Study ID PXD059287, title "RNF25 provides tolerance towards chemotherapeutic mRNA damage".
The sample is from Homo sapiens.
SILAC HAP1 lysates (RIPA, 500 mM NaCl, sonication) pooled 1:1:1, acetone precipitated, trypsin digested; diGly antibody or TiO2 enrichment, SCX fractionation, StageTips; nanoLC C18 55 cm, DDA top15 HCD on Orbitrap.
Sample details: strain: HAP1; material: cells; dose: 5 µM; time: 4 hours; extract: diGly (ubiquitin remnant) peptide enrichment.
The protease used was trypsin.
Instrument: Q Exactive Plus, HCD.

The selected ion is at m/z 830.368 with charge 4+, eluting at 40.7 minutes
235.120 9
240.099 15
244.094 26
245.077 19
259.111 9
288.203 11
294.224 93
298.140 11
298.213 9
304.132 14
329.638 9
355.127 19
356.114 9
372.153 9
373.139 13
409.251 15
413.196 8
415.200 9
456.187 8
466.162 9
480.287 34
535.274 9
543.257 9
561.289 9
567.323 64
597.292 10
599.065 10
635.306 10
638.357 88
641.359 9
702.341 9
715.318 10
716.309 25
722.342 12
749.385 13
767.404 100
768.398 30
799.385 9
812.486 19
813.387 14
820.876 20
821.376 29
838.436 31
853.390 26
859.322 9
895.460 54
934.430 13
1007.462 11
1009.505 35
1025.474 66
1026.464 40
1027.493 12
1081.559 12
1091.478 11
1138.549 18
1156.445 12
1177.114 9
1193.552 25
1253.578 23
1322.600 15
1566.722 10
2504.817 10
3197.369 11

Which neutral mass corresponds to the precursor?
3317.443 Da, found by subtracting 1.00728 from the m/z and multiplying the difference by 4.

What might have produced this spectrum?
TAMSTPHVAEPAENEQDEQDENGAEASADLR(+6) (99%)

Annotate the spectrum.
235.120: PH internal | 244.094: EN internal | 245.077: DE internal | 294.224: y_2 | 298.140: AEP internal | 304.132: b_3 | 355.127: ENE-H2O internal | 372.153: NEQ internal | 373.139: ENE internal | 409.251: y_3 | 413.196: b_8²⁺ | 480.287: y_4 | 567.323: y_5 | 597.292: b_12²⁺ | 638.357: y_6 | 749.385: y_7-H2O | 767.404: y_7 | 838.436: y_8 | 895.460: y_9 | 1007.462: b_10-H2O | 1009.505: y_10 | 1025.474: b_10 | 1138.549: y_11 | 1193.552: b_12 | 1253.578: y_12 | 1322.600: b_13